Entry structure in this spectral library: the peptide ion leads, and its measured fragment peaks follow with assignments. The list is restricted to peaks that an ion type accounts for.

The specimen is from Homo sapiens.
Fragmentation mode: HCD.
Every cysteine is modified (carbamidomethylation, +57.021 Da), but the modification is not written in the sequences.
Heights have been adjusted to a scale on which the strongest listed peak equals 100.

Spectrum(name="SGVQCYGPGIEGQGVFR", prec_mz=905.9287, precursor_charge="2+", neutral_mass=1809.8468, productMz=[133.0428, 136.0757, 155.0815, 175.1186, 226.1175, 228.1331, 244.1286, 268.1631, 285.1555, 289.0948, 322.1862, 372.1859, 454.2268, 478.2764, 663.3575, 775.3694, 792.3998, 962.5044, 1059.5576, 1098.5649, 1116.5768, 1279.6355, 1439.6713], rel=[7, 24, 5, 83, 7, 15, 22, 6, 5, 14, 7, 17, 15, 7, 32, 6, 32, 4, 71, 7, 100, 45, 49], ion=["imm C(cam)", "imm Y", "internal-GP", "y1+", "b3-H2O+", "internal-VQ", "b3+", "internal-PGI", "internal-GVQ", "internal-QC", "y2+", "b4+", "internal-PGIEG", "y4+", "y6+", "y7-NH3+", "y7+", "y9+", "y10+", "y11-H2O+", "y11+", "y12+", "y13+"])
Match confidence: secure

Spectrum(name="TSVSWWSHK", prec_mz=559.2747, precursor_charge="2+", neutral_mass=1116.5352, productMz=[84.0811, 110.0715, 129.1023, 130.0861, 147.1128, 159.0919, 159.1126, 161.0919, 171.0764, 187.1076, 189.0868, 225.0980, 266.1607, 270.1444, 284.1713, 288.1566, 353.1927, 357.1764, 371.2027, 372.1847, 375.1870, 415.7005, 465.2350, 508.7510, 550.2664, 550.7697, 557.2829, 725.3558, 743.3604, 812.3852, 830.3927, 911.4459, 929.4605, 1016.4995], rel=[10, 17, 10, 6, 13, 12, 25, 50, 16, 16, 66, 9, 11, 32, 26, 5, 3, 6, 33, 4, 5, 12, 16, 12, 3, 3, 32, 3, 32, 7, 100, 3, 34, 9], ion=["imm K-NH3", "imm H", "y1-H2O+", "y1-NH3+", "y1+", "imm W", "internal-SV-CO", "a2+", "b2-H2O+", "internal-SV", "b2+", "internal-SH", "y2-H2O+", "b3-H2O+", "y2+", "b3+", "y3-H2O+", "b4-H2O+", "y3+", "y5++", "b4+", "y6++", "y7++", "y8++", "p-H2O++", "p-H2O++ 13C", "y4+", "y5-H2O+", "y5+", "y6-H2O+", "y6+", "y7-H2O+", "y7+", "y8+"])
Match confidence: secure

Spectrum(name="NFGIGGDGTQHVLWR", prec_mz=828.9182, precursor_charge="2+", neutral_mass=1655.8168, productMz=[120.0810, 159.0919, 175.1187, 234.1235, 262.1182, 302.1128, 319.1399, 361.1982, 474.2831, 573.3519, 613.3044, 669.8489, 698.3589, 710.4022, 771.8927, 819.9081, 838.4668, 996.5328, 1111.5596, 1168.5829, 1225.6062, 1338.6907, 1395.7128], rel=[22, 4, 31, 36, 56, 7, 66, 13, 22, 16, 21, 12, 26, 19, 11, 21, 8, 30, 8, 21, 100, 12, 34], ion=["imm F", "imm W", "y1+", "a2+", "b2+", "b3-NH3+", "b3+", "y2+", "y3+", "y4+", "y11++", "y12++", "y13++", "y5+", "y14++", "p-H2O++", "y6+", "y8+", "y9+", "y10+", "y11+", "y12+", "y13+"])
Match confidence: secure